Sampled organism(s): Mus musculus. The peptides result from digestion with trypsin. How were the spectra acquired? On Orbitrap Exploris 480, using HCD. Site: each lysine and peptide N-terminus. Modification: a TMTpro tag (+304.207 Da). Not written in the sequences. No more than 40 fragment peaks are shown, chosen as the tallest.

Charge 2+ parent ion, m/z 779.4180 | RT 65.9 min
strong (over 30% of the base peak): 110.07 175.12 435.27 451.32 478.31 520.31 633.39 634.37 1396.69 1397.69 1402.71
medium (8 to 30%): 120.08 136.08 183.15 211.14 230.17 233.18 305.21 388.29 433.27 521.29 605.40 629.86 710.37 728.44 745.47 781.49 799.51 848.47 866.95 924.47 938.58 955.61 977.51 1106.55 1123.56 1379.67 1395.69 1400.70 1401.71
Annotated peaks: 120.08 = immonium F; 175.12 = y1; 305.21 = intact tag; 435.27 = y3; 710.37 = b3; 848.47 = y7; 977.51 = y8; 1106.55 = y9; 1123.56 = b7
ID: FEELNADLFR [99%]
Mods: only the fixed ones | Molecular formula: C65[13C]7H109N15[15N]2O21 | Theoretical neutral mass: 1556.8159 Da | Matched intensity: 22% | Backbone bonds with an ion: 5 of 9 | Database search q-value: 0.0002 | Order not shown by the fragments: L4-D7, L8-F9